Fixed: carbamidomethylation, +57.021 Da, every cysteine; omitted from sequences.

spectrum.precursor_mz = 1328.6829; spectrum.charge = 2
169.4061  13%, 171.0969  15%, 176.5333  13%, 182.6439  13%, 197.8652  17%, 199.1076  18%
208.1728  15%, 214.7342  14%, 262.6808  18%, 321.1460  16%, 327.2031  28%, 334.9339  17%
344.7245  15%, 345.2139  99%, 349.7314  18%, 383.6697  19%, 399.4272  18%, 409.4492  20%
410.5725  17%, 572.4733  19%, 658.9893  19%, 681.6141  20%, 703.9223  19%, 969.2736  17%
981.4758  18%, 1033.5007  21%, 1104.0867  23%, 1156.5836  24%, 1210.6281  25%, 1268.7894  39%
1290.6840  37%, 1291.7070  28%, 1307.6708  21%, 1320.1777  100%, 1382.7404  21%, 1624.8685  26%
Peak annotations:
m/z 345.2139: y3 +PTK
m/z 981.4758: b9
m/z 1210.6281: b11 +TK
m/z 1624.8685: b15
m/z 1156.5836: b22(2+)
m/z 327.2031: y3-H2O
m/z 1320.1777: parent-NH3(2+)
Best candidate: YATDRVGAFTKTVTITSNAEGQPTK
Confidence: uncertain

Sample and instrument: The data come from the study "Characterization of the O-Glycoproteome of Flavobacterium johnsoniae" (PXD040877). The sample analysed here came from Flavobacterium johnsoniae UW101. The sample: strain: UW101; extract: SDS-PAGE gel bands, trypsin digest. Protein cleavage by trypsin. Instrument | Orbitrap Fusion Lumos.